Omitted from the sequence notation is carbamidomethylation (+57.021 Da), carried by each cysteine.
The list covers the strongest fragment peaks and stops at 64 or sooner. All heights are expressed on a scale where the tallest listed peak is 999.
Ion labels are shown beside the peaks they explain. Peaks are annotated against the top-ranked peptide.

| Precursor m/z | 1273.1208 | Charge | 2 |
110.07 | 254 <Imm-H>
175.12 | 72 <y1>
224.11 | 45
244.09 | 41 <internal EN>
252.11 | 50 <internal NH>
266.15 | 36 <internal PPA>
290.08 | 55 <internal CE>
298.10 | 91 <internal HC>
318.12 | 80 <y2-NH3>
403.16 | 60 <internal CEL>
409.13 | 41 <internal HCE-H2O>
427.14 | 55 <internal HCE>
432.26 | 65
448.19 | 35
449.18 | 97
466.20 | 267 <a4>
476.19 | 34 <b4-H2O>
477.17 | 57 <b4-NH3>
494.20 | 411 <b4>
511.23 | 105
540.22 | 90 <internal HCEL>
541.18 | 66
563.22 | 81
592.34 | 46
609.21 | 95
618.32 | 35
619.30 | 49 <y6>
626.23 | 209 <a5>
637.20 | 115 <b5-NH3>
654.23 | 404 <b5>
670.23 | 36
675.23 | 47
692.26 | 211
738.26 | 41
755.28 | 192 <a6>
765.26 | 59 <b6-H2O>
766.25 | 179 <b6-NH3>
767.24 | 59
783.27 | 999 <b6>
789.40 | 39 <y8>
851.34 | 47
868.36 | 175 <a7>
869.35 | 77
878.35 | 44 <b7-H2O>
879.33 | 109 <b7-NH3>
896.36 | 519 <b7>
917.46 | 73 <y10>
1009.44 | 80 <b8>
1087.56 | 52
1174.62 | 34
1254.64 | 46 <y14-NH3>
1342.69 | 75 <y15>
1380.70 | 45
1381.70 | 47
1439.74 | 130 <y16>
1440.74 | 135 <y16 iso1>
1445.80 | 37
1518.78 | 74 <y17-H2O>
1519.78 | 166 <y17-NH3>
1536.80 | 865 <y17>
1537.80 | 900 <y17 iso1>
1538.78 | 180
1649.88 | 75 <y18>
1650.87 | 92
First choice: [+42.0106]-AENHCELLPPAPSGLGAGLGGGLCR - confident
Formula: C107H173N33O35S2 | Calculated mass: 2544.2213 Da | Mass error: +2.2 ppm | Matched intensity: 82% | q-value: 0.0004 | Protein: BTB/POZ domain-containing protein KCTD5 (Kctd5, Q8VC57) | Position in protein: 2-26 | Protein's organism: Mus musculus

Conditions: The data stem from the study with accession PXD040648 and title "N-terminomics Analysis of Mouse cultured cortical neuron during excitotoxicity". Derived from Mus musculus. The study asks which neuronal proteins are proteolytically processed during glutamate-induced excitotoxicity, using N-terminomics (TAILS) on cultured mouse cortical neurons. Untreated neurons and neurons treated with 100 µM glutamate, with or without 20 µM calpeptin, for 30 or 240 min were differentially dimethyl-labelled and combined 1:1, in three biological replicates. These runs appear to be fractions of a calpeptin plus glutamate, 240 min, replicate 3 mix. RIPA lysates, acetone precipitation, reduction/alkylation, light/heavy formaldehyde dimethylation, 1:1 mixing, trypsin digestion, polyglycerol-aldehyde negative selection of N-terminal peptides (TAILS), SDB-RPS desalting, fractionation, LC-MS/MS on LTQ-Orbitrap. Conditions of this sample: strain: C57BL/6; material: primary cortical neurons (embryonic, 7 days in vitro); medium: neurobasal medium with B27; extract: N-terminal peptide enrichment (TAILS); fraction: fraction 1. Digest: trypsin. MS/MS on LTQ Orbitrap, fragmentation by HCD.